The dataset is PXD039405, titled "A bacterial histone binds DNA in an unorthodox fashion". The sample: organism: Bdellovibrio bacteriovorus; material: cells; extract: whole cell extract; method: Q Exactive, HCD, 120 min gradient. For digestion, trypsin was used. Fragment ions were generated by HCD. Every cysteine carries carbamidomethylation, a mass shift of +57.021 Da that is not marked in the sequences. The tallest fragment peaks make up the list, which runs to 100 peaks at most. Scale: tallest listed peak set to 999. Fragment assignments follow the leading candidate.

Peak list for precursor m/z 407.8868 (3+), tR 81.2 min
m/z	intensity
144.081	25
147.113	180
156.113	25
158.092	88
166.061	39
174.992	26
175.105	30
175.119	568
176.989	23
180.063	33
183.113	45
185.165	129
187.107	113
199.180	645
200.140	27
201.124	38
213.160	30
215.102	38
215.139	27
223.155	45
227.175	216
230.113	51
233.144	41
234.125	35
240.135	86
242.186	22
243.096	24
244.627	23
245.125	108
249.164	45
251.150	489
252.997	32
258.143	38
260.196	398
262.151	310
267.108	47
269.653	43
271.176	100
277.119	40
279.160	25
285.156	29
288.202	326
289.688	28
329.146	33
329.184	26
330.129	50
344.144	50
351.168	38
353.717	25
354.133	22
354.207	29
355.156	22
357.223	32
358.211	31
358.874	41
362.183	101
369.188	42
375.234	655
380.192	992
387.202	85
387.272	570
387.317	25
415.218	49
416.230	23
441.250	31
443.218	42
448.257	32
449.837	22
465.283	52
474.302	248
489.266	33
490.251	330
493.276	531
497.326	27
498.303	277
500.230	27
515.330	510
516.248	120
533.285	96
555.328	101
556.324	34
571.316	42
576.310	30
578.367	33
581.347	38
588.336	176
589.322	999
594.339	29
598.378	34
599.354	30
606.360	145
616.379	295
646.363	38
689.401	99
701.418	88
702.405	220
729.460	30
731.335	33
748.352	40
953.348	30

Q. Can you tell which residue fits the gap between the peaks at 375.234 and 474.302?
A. Here the gap is 99.068, a match for valine (V) with its residue mass of 99.068.

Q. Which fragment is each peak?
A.
y1-NH3 158.092
y1 175.119
b2-H2O 240.135
y2-NH3 245.125
b2 258.143
y2 262.151
internal EVD 344.144
y3-H2O 357.223
y3-NH3 358.211
y3 375.234
b3-H2O 387.202
internal DVLS 415.218
y4 474.302
b4-H2O 516.248
y5-H2O 571.316
y5 589.322
b6-NH3 731.335
b6 748.352

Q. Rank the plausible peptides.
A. EKFEVDVLSR (confidence 99%)

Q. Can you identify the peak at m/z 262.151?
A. Ion y2 is the peak at m/z 262.151: the last 2 residues (SR), charge 1+.

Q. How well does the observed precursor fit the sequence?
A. The deviation from the calculated m/z of 407.8873 is -1.3 ppm.